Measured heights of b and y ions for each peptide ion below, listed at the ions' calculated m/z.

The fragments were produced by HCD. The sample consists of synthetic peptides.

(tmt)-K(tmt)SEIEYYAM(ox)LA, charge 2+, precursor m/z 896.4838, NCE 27
[203.139,60] "y2"
[350.174,150] "y3"
[421.212,50] "y4"
[523.318,200] "b5(2+)"
[584.275,20] "y5"
[587.428,40] "b1"
[604.850,370] "b6(2+)"
[686.382,490] "b7(2+)"
[721.900,999] "b8(2+)"
[795.418,879] "b9(2+)"
[851.960,310] "b10(2+)"
[916.587,40] "b4"
[1045.629,80] "b5"
[1208.693,80] "b6"
[1371.756,70] "b7"
[1442.793,60] "b8"

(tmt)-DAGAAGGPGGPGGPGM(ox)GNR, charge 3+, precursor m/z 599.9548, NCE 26
[175.119,90] "y1"
[324.150,110] "y6(2+)"
[345.197,20] "b1"
[346.183,60] "y3"
[352.661,60] "y7(2+)"
[416.234,30] "b2"
[429.698,809] "y9(2+)"
[458.209,150] "y10(2+)"
[473.256,30] "b3"
[535.246,589] "y12(2+)"
[544.293,200] "b4"
[550.240,20] "y5"
[563.757,70] "y13(2+)"
[592.267,30] "y14(2+)"
[615.330,250] "b5"
[647.293,230] "y6"
[672.351,280] "b6"
[704.314,130] "y7"
[729.373,999] "b7"
[761.336,140] "y8"
[858.389,500] "y9"
[883.447,160] "b9"
[915.410,60] "y10"
[940.469,330] "b10"
[972.432,80] "y11"
[1069.484,40] "y12"

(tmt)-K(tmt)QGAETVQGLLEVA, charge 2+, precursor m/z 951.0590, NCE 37
[189.123,30] "y2"
[586.856,290] "b7(2+)"
[587.428,40] "b1"
[650.885,470] "b8(2+)"
[679.396,999] "b9(2+)"
[715.487,30] "b2"
[735.938,280] "b10(2+)"
[772.508,20] "b3"
[792.480,60] "b11(2+)"
[843.545,30] "b4"
[857.001,40] "b12(2+)"
[972.588,50] "b5"
[1073.635,60] "b6"
[1172.704,50] "b7"
[1300.763,30] "b8"
[1357.784,30] "b9"
[1470.868,10] "b10"

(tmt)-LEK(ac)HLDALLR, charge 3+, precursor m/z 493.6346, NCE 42
[175.119,599] "y1"
[288.203,90] "y2"
[321.705,20] "b3(2+)"
[343.254,280] "b1"
[390.234,280] "b4(2+)"
[401.287,80] "y3"
[419.251,60] "y7(2+)"
[446.776,40] "b5(2+)"
[504.290,490] "b6(2+)"
[539.808,100] "b7(2+)"
[587.351,829] "y5"
[642.402,999] "b3"
[700.435,629] "y6"
[779.461,80] "b4"
[837.494,140] "y7"
[1007.600,20] "y8"

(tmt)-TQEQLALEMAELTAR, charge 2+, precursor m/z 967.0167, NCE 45
[175.119,919] "y1"
[246.156,180] "y2"
[331.218,549] "b1"
[347.204,130] "y3"
[459.276,420] "b2"
[460.288,390] "y4"
[588.319,579] "b3"
[589.330,130] "y5"
[660.367,120] "y6"
[716.378,999] "b4"
[791.408,230] "y7"
[829.462,460] "b5"
[900.499,649] "b6"
[920.451,60] "y8"
[1013.583,150] "b7"
[1033.535,70] "y9"
[1104.572,80] "y10"
[1142.625,190] "b8"
[1217.656,40] "y11"
[1345.714,50] "y12"

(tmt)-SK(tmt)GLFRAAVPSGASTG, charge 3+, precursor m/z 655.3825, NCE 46
[177.087,999] "y2"
[264.119,39] "y3"
[317.202,158] "b1"
[337.734,39] "b2(2+)"
[366.244,92] "b3(2+)"
[422.786,250] "b4(2+)"
[496.321,342] "b5(2+)"
[574.371,315] "b6(2+)"
[576.262,39] "y7"
[609.890,197] "b7(2+)"
[645.408,736] "b8(2+)"
[694.943,434] "b9(2+)"
[731.482,66] "b3"
[743.469,66] "b10(2+)"
[786.985,171] "b11(2+)"
[815.496,368] "b12(2+)"
[844.566,66] "b4"
[991.634,66] "b5"
[1289.809,39] "b8"
[1388.878,53] "b9"

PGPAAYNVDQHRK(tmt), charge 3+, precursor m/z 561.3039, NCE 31
[155.081,250] "b2"
[252.134,70] "b3"
[323.171,140] "b4"
[376.276,70] "y1"
[394.208,110] "b5"
[399.251,290] "y4(2+)"
[456.764,60] "y5(2+)"
[506.298,90] "y6(2+)"
[563.320,320] "y7(2+)"
[644.852,849] "y8(2+)"
[680.370,999] "y9(2+)"
[715.889,629] "y10(2+)"
[764.415,430] "y11(2+)"
[792.926,989] "y12(2+)"

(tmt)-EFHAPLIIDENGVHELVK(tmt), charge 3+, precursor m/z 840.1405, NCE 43
[322.174,769] "b3(2+)"
[357.692,819] "b4(2+)"
[359.213,709] "b1"
[376.276,999] "y1"
[406.219,420] "b5(2+)"
[427.768,180] "y5(2+)"
[462.761,699] "b6(2+)"
[475.344,619] "y2"
[505.813,110] "y7(2+)"
[506.281,729] "b2"
[519.303,180] "b7(2+)"
[575.845,30] "b8(2+)"
[588.428,719] "y3"
[633.358,110] "b9(2+)"
[643.340,999] "b3"
[697.880,30] "b10(2+)"
[714.377,989] "b4"
[717.471,519] "y4"
[741.412,10] "y11(2+)"
[754.901,10] "b11(2+)"
[783.412,50] "b12(2+)"
[811.430,60] "b5"
[854.530,260] "y5"
[924.514,150] "b6"
[953.598,10] "y6"
[1010.620,50] "y7"
[1037.598,80] "b7"
[1124.662,20] "y8"
[1150.682,30] "b8"
[1253.705,20] "y9"
[1265.709,30] "b9"
[1368.732,20] "y10"
[1394.752,10] "b10"
[1481.816,10] "y11"
[1565.816,10] "b12"

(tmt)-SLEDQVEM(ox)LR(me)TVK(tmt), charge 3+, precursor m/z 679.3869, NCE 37
[317.202,280] "b1"
[373.758,50] "y4(2+)"
[376.276,549] "y1"
[430.286,350] "b2"
[475.344,370] "y2"
[503.818,80] "y6(2+)"
[559.329,260] "b3"
[576.392,709] "y3"
[674.356,999] "b4"
[681.902,140] "y9(2+)"
[739.416,40] "y10(2+)"
[802.414,589] "b5"
[803.937,60] "y11(2+)"
[860.479,80] "y12(2+)"
[901.483,300] "b6"
[1030.525,260] "b7"
[1177.561,40] "b8"
[1660.878,60] "b12"

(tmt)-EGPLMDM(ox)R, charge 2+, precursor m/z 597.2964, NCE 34
[175.119,190] "y1"
[322.154,999] "y2"
[359.213,285] "b1"
[416.234,119] "b2"
[626.371,119] "b4"
[757.412,71] "b5"
[872.439,785] "b6"